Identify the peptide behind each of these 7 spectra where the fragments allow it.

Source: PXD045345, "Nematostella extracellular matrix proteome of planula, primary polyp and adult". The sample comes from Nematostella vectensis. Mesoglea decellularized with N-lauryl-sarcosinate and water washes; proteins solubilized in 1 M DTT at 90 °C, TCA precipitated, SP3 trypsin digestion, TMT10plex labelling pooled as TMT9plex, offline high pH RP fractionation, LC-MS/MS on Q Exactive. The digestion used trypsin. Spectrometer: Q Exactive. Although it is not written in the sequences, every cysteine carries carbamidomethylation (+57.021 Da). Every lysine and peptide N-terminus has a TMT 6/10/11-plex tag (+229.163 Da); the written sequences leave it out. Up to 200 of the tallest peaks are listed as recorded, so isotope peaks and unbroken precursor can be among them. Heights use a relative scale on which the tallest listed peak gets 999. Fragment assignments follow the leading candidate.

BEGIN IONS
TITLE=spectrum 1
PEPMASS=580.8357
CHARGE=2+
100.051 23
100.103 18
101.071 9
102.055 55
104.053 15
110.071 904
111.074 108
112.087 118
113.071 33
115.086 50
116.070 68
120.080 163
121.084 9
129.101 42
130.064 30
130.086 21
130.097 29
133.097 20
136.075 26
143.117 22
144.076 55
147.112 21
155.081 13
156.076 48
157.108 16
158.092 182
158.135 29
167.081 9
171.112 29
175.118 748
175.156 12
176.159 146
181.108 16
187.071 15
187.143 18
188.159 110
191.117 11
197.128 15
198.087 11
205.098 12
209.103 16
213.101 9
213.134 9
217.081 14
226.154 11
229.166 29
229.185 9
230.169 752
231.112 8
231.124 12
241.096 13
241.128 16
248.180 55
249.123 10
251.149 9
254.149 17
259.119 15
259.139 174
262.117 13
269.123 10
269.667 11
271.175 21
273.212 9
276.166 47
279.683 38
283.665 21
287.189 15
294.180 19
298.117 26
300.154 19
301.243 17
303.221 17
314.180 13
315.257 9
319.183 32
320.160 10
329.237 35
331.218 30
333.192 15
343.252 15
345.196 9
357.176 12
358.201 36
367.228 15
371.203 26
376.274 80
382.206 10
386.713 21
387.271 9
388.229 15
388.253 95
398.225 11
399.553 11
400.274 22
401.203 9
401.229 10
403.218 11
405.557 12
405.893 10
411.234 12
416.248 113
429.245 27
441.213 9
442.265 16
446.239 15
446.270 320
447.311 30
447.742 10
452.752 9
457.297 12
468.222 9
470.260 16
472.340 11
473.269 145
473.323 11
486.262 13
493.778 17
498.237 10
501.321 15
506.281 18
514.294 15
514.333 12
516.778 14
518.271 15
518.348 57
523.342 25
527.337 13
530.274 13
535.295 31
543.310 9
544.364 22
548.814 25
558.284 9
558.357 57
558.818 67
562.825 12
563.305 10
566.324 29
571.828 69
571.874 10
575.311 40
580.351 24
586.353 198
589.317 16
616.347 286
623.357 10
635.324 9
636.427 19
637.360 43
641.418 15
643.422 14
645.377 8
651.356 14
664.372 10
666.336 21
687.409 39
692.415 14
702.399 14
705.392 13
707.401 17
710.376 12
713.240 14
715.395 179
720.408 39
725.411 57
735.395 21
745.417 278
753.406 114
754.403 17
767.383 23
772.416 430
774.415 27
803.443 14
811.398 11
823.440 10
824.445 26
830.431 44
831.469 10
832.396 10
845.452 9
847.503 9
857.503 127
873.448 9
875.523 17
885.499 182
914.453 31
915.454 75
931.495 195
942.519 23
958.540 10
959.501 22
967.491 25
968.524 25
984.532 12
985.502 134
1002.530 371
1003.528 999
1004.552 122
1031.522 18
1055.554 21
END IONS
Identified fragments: 175.118 is y1 +R | 276.166 is y2 +T | 446.270 is y4 +GL | 575.311 is y5 +E | 745.417 is y7 +GI | 416.248 is b1 +W | 473.269 is b2 +G | 586.353 is b3 +I | 715.395 is b4 +E | 772.416 is b5 +G | 885.499 is b6 +L | 157.108 is y1-H2O | 158.092 is y1-NH3 | 259.139 is y2-NH3 | 429.245 is y4-NH3 | 558.284 is y5-NH3 | 388.253 is a1 | 558.357 is a3 | 857.503 is a6 | 571.828 is precursor-H2O^2 | 300.154 is internal GIE | 357.176 is internal GIEG | 401.203 is internal EGLT | 102.055 is imm. E | 112.087 is imm. R-NH3 | 230.169 is cleaved tag
Sequence: WGIEGLTR 0.90

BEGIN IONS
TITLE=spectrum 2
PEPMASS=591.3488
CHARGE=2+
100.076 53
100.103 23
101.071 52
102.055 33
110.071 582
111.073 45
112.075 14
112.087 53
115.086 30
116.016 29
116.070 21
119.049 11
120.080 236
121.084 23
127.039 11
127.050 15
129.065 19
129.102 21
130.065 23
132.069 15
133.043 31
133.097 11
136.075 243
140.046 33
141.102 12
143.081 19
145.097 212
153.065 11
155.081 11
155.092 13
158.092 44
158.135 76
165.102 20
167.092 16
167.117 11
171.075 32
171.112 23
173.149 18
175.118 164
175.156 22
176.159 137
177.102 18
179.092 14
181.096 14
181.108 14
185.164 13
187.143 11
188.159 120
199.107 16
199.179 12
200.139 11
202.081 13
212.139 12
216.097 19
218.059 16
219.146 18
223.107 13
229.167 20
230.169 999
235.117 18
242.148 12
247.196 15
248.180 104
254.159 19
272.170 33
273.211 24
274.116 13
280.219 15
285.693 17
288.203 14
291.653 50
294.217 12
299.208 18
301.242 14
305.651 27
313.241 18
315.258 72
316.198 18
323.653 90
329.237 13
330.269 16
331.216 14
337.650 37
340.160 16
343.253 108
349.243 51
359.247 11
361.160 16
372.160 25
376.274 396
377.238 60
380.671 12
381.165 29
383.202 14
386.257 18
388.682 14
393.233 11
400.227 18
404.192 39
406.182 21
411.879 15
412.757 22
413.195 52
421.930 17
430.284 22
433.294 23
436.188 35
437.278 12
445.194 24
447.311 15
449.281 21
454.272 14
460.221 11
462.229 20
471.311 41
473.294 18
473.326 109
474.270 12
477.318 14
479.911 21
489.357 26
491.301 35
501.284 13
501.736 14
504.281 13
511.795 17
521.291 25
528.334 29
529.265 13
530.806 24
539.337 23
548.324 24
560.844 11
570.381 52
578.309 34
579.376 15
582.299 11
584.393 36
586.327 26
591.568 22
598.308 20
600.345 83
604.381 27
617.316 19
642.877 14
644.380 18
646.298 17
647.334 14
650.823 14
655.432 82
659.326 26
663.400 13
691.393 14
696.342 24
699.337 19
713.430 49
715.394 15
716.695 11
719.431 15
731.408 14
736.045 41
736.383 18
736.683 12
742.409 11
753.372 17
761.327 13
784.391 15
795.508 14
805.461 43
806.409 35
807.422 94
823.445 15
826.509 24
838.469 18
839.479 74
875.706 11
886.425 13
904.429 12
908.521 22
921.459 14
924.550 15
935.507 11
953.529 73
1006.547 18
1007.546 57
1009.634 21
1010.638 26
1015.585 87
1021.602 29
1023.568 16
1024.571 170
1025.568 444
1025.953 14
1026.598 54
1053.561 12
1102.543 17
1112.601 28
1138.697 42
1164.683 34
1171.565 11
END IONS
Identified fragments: no assignments
Sequence: unknown

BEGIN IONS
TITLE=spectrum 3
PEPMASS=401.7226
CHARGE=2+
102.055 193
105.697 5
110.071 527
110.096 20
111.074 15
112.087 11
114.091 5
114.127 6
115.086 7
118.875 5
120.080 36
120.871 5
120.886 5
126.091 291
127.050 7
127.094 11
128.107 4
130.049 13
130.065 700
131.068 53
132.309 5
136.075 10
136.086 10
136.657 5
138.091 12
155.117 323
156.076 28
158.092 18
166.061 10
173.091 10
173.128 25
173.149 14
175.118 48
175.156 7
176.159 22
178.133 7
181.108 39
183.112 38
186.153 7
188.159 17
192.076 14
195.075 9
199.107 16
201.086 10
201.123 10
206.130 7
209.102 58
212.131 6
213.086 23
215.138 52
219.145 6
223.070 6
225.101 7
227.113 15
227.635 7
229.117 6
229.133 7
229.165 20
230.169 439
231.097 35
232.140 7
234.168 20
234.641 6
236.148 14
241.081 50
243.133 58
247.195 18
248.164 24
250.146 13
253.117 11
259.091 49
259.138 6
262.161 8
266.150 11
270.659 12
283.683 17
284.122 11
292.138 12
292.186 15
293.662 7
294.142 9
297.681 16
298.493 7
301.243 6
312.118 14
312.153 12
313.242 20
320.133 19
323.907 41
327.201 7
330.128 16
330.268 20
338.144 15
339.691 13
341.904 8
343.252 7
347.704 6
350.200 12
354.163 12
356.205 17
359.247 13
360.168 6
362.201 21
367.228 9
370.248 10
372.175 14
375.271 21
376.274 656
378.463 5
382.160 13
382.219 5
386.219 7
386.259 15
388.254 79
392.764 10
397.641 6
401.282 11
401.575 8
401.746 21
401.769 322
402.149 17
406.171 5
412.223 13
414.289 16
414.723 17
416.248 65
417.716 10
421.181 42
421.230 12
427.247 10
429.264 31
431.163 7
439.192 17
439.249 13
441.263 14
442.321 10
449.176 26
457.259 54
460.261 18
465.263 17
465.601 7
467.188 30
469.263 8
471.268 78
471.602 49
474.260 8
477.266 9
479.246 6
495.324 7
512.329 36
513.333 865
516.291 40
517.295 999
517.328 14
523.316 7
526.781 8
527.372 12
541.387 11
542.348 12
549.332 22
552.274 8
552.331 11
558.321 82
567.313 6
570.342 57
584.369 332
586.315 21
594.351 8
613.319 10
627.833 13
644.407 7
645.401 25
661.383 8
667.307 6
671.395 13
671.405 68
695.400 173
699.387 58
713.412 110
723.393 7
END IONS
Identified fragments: no assignments
Sequence: no confident match

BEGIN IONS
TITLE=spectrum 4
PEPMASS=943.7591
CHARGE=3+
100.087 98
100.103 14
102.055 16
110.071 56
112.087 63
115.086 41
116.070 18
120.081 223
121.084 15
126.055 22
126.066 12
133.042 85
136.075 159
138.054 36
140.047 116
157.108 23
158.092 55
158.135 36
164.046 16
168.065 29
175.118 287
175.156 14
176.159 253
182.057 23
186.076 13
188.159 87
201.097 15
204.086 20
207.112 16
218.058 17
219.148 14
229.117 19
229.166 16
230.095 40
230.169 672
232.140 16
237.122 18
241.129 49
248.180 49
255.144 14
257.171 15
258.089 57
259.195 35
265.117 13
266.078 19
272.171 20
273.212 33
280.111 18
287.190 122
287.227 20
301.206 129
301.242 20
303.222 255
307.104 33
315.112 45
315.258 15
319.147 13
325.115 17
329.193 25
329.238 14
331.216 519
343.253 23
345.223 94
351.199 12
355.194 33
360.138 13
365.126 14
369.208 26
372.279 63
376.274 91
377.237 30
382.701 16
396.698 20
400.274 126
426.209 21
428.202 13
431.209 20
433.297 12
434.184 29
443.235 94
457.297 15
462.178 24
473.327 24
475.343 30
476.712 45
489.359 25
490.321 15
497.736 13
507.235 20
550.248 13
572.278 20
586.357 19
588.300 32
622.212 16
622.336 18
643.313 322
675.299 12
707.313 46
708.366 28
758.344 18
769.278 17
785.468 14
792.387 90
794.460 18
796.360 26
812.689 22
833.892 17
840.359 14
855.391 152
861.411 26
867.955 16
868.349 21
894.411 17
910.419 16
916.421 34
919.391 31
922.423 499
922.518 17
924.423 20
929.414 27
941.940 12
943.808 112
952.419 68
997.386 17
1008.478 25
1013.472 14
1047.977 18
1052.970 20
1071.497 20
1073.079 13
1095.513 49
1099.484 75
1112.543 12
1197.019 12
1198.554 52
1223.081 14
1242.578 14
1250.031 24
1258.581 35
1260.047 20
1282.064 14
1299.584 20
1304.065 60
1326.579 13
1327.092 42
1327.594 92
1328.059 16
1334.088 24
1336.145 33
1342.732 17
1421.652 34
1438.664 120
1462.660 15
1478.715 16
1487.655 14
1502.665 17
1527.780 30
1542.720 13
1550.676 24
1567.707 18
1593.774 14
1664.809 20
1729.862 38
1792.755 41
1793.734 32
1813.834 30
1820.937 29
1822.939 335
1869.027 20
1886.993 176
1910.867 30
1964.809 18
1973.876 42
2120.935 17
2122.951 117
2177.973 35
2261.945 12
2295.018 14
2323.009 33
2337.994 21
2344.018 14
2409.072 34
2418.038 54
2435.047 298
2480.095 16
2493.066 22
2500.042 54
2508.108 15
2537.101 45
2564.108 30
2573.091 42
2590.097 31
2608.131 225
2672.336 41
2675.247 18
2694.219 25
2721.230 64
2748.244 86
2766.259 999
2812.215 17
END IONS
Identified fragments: 175.118 is y1 +R | 507.235 is y4 +NAM(+15.99) | 707.313 is y6 +AE | 919.391 is y8 +PD | 1502.665 is y12 | 1250.031 is y20^2 | 331.216 is b1 +T | 588.300 is b3 +PC | 792.387 is b5 +GF | 952.419 is b6 +C | 1099.484 is b7 +F | 1198.554 is b8 +V | 1327.594 is b9 +E | 1910.867 is b13 | 2122.951 is b15 +PD | 2323.009 is b17 +AE | 2508.108 is b19 +NA | 157.108 is y1-H2O | 158.092 is y1-NH3 | 329.193 is y3-CH4SO | 443.235 is y4-CH4SO | 572.278 is y5-CH4SO | 643.313 is y6-CH4SO | 758.344 is y7-CH4SO | 855.391 is y8-CH4SO | 1112.543 is y10-CH4SO | 1438.664 is y12-CH4SO | 1567.707 is y13-CH4SO | 1813.834 is y15-CH4SO | 1973.876 is y16-CH4SO | 2120.935 is y17-CH4SO | 2177.973 is y18-CH4SO | 2337.994 is y19-CH4SO | 2435.047 is y20-CH4SO | 1052.970 is b15-H2O^2 | 303.222 is a1 | 400.274 is a2 | 924.423 is a6 | 1071.497 is a7 | 922.423 is precursor-CH4SO^3 | 315.112 is internal PCG | 365.126 is internal CGF | 462.178 is internal PCGF | 622.212 is internal PCGFC | 769.278 is internal PCGFCF | 102.055 is imm. E | 112.087 is imm. R-NH3 | 120.081 is imm. F | 133.042 is imm. C(cam) | 136.075 is imm. Y | 230.169 is cleaved tag | 121.084 is imm. F M+1
Sequence: TPCGFCFVEYYTRPDAENAM(+15.99)R 0.98

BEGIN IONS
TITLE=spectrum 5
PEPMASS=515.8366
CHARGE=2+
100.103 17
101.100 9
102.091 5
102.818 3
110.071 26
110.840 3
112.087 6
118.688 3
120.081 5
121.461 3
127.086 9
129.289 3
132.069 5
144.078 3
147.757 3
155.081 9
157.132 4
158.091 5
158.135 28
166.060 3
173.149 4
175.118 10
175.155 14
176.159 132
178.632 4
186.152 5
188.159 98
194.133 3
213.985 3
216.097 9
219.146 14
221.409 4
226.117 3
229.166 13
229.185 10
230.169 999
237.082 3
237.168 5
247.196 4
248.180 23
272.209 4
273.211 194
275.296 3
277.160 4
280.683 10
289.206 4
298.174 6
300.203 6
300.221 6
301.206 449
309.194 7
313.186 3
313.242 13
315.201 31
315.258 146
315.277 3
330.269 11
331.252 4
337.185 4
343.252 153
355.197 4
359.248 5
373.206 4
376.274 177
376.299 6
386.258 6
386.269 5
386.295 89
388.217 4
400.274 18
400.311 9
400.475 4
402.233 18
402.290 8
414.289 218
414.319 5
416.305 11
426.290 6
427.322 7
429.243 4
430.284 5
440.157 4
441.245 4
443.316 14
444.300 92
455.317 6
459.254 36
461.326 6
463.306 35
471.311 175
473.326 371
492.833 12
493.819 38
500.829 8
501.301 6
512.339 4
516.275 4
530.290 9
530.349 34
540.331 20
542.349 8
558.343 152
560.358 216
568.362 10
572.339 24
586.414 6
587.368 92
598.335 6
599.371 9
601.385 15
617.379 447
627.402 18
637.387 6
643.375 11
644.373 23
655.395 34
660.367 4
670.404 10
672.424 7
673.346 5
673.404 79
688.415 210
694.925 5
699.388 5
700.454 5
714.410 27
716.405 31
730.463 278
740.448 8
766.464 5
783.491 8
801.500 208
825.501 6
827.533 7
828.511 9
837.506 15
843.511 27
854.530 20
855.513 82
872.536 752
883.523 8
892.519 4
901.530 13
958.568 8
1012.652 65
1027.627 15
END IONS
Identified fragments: no assignments
Sequence: unknown

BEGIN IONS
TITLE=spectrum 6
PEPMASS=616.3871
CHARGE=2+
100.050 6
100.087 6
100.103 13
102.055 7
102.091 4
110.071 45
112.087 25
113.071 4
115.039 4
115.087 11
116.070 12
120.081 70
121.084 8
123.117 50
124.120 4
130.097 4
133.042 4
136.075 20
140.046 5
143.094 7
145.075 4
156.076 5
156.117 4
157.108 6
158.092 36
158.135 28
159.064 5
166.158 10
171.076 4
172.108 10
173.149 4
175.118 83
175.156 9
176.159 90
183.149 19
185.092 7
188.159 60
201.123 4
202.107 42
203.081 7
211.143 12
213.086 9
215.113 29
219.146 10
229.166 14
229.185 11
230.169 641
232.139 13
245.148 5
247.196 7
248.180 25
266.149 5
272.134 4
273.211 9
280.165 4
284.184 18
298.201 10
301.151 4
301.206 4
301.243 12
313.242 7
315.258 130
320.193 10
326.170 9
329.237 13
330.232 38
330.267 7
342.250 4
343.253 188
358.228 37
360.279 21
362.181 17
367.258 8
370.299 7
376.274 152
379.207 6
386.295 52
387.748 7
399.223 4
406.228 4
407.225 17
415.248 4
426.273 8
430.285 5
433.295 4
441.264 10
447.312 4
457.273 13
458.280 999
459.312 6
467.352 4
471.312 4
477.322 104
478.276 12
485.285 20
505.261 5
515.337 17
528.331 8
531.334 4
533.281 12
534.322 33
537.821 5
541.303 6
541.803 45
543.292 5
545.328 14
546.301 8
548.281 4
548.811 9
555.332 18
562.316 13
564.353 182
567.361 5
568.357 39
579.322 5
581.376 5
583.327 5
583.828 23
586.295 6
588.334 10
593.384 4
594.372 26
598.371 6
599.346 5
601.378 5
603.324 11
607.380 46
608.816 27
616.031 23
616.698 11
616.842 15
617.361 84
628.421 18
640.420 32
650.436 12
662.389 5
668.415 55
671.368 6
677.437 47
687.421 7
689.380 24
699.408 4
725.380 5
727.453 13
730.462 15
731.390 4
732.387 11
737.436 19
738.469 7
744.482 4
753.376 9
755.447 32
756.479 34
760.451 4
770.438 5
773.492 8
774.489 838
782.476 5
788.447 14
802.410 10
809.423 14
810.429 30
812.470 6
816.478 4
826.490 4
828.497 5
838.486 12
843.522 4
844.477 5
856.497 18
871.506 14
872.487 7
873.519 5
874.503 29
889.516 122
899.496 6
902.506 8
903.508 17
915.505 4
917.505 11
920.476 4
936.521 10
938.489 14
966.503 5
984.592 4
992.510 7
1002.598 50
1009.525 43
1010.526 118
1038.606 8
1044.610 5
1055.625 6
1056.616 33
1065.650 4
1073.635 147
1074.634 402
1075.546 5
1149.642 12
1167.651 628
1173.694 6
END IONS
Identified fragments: 376.274 is y1 +K | 477.322 is y2 +T | 564.353 is y3 +S | 677.437 is y4 +L | 774.489 is y5 +P | 387.748 is y5^2 | 889.516 is y6 +D | 343.253 is b1 +L | 458.280 is b2 +D | 555.332 is b3 +P | 668.415 is b4 +L | 755.447 is b5 +S | 856.497 is b6 +T | 459.312 is y2-H2O | 756.479 is y5-H2O | 871.506 is y6-H2O | 872.487 is y6-NH3 | 737.436 is b5-H2O | 838.486 is b6-H2O | 315.258 is a1 | 430.285 is a2 | 640.420 is a4 | 727.453 is a5 | 828.497 is a6 | 607.380 is precursor-H2O^2 | 183.149 is internal PL-CO | 185.092 is internal DP-CO | 201.123 is internal LS | 211.143 is internal PL | 213.086 is internal DP | 326.170 is internal DPL | 399.223 is internal PLST | 230.169 is cleaved tag
Sequence: LDPLSTK 0.95

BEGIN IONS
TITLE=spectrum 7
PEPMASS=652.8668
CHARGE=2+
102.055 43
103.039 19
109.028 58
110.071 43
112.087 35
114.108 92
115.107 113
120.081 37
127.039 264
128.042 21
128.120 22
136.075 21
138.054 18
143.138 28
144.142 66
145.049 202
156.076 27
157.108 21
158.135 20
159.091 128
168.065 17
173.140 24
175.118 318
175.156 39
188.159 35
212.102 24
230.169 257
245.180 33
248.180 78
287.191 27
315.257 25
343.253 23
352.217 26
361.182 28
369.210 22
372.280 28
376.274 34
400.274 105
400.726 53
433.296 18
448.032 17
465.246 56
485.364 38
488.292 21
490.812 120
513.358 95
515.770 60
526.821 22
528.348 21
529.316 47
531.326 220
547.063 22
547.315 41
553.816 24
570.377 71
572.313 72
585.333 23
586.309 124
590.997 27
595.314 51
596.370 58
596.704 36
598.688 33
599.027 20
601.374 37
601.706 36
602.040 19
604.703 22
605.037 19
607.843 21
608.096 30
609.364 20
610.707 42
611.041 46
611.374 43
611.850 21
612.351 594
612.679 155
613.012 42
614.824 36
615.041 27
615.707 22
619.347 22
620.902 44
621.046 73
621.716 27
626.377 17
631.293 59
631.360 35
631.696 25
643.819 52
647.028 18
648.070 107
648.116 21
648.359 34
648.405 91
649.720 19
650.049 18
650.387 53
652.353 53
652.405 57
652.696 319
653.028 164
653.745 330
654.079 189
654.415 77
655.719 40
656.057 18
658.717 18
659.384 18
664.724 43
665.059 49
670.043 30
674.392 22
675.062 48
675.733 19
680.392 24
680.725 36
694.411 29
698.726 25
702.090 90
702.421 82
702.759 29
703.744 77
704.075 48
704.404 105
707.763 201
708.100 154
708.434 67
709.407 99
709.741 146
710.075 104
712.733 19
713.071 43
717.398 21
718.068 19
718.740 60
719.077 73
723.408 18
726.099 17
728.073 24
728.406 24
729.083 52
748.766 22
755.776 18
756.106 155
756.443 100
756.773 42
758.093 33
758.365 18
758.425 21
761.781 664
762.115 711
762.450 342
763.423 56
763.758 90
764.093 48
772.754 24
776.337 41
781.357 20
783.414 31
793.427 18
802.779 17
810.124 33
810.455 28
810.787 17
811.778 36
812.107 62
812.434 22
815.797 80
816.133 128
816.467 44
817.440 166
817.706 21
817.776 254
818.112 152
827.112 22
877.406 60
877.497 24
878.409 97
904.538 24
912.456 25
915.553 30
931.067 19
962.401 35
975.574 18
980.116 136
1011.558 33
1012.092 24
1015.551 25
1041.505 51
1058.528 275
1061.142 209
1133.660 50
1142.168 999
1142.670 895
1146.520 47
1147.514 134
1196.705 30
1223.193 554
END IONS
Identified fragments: no assignments
Sequence: unknown